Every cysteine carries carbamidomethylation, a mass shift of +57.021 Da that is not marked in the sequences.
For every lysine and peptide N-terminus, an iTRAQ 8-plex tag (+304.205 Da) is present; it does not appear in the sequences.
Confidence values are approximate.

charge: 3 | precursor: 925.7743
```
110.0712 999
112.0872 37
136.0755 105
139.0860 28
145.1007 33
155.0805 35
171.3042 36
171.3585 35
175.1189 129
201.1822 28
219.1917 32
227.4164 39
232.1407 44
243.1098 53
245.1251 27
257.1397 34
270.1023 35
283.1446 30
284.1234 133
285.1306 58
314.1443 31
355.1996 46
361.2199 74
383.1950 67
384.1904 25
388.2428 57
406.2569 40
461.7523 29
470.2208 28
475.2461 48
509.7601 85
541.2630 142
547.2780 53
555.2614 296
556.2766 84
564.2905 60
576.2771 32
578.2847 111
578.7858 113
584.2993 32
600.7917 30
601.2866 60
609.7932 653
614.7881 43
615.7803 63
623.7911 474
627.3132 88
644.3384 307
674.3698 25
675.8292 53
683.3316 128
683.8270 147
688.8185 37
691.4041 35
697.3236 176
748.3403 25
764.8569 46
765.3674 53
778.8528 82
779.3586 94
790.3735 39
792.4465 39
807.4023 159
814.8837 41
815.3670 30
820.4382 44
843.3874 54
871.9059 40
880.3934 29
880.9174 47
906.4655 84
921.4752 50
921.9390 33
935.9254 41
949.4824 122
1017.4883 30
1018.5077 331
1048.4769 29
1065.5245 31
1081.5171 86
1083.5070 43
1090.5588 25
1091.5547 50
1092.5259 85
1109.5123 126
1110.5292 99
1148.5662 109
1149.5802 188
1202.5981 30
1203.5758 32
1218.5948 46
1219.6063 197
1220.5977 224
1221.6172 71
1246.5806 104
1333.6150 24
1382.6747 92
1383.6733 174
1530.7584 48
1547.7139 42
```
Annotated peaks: {"175.1189": "y1 +R", "361.2199": "y3 +VS", "547.2780": "y5 +GE", "644.3384": "y6 +P", "807.4023": "y7 +Y", "906.4655": "y8 +V", "1091.5547": "y10 +GQ", "1148.5662": "y11 +G", "1219.6063": "y12 +A", "1382.6747": "y13 +Y", "765.3674": "y14²⁺ +F", "406.2569": "b1 +T", "691.4041": "b3 +RE", "820.4382": "b4 +E", "949.4824": "b5 +E", "475.2461": "b5²⁺", "1109.5123": "b6 +C", "555.2614": "b6²⁺", "1246.5806": "b7 +H", "623.7911": "b7²⁺", "697.3236": "b8²⁺ +F", "778.8528": "b9²⁺ +Y", "245.1251": "y2-NH3", "627.3132": "y6-NH3", "790.3735": "y7-NH3", "1017.4883": "y9-NH3", "1202.5981": "y12-NH3", "683.3316": "y13-NH3²⁺", "674.3698": "b3-NH3", "614.7881": "b7-H2O²⁺", "688.8185": "b8-NH3²⁺", "792.4465": "a4", "1081.5171": "a6", "155.0805": "internal-PG", "243.1098": "internal-GGQ", "284.1234": "internal-PGE", "314.1443": "internal-AGGQ", "470.2208": "internal-PGEVS", "110.0712": "imm. H", "112.0872": "imm. R-NH3", "136.0755": "imm. Y", "683.8270": "y13-NH3²⁺ isotope", "779.3586": "b9²⁺ isotope"}
Sequences that fit:
* TREEECHFYAGGQVYPGEVSR (near certain)
PTMs: only the fixed ones; Calculated mass: 2774.3025 Da; Error: -0.5 ppm; Intensity explained: 55%; Bond coverage: 16 of 20; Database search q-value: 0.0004; Neutral mass: 2774.301 Da; Residues the ladder does not order: R2-E3, G12-Q13, G17-E18, V19-S20

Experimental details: The sample was obtained from Capra hircus. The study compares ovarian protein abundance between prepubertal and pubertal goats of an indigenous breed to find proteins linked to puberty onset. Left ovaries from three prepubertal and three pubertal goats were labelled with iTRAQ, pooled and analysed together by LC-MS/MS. The digesting enzyme was trypsin. Analysis was carried out on Q Exactive HF.